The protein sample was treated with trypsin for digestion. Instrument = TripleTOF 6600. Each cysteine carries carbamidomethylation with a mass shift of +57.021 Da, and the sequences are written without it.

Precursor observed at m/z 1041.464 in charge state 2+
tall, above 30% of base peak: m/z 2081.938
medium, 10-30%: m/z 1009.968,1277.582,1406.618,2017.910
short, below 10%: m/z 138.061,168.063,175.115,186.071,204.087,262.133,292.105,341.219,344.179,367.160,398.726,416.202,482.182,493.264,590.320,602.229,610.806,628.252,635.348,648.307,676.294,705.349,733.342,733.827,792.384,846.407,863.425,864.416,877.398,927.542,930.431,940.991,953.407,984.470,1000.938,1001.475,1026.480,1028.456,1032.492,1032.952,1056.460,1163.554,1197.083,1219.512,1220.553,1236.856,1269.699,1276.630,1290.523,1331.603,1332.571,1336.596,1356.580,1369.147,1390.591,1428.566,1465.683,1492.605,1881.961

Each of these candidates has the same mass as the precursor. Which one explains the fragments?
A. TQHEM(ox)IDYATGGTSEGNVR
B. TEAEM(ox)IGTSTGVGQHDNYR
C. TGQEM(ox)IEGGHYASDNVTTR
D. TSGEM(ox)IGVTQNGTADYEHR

Candidate C, TGQEM(ox)IEGGHYASDNVTTR. Matched b and y ions by option: 0 for A, 0 for B, 14 for C and 0 for D.

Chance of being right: 0.99
Peak identities:
  590.32 y5
  676.29 b6
  705.35 y6
  792.38 y7
  846.41 y8-NH3
  863.43 y8
  953.41 y17-H2O++
  1026.48 y9
  1032.95 prec-NH3++
  1056.46 b10
  1163.55 y10
  1219.51 b11
  1220.55 y11
  1277.58 y12
  1290.52 b12
  1406.62 y13
  1492.61 b14